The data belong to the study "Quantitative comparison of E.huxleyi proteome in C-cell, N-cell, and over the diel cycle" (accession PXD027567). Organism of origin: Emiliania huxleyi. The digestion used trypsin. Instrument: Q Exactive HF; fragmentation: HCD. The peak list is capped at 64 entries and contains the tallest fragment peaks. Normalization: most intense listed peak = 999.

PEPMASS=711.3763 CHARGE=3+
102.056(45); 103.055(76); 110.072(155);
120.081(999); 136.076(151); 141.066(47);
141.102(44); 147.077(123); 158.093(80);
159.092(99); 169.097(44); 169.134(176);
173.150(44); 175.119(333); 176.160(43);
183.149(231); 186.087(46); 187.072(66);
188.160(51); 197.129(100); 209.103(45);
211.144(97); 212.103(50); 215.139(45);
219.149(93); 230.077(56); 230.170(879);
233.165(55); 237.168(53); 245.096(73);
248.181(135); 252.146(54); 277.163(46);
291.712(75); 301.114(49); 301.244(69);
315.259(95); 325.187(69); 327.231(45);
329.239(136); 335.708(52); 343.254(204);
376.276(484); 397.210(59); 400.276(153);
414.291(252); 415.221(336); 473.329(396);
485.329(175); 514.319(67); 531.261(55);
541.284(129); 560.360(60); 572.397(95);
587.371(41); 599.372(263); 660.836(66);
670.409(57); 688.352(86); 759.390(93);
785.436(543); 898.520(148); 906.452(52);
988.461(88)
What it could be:
  [TMT6plex]-LAANADLFVNDAFGTAHR: almost certain
Monoisotopic mass: 2131.1013 Da | Mass error: +2.7 ppm | Explained intensity: 53% | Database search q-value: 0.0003
Interpreted peaks: immonium H at 110.072, immonium F at 120.081, y1-NH3 at 158.093, y1 at 175.119, internal AN at 186.087, internal AD at 187.072, internal AH at 209.103, internal ND at 230.077, cleaved tag at 230.170, internal NAD at 301.114, a1 at 315.259, b1 at 343.254, b2 at 414.291, b3 at 485.329, y5 at 541.284, b4 at 599.372, b5 at 670.409, y6 at 688.352, y7 at 759.390, b6 at 785.436, b7 at 898.520, y9 at 988.461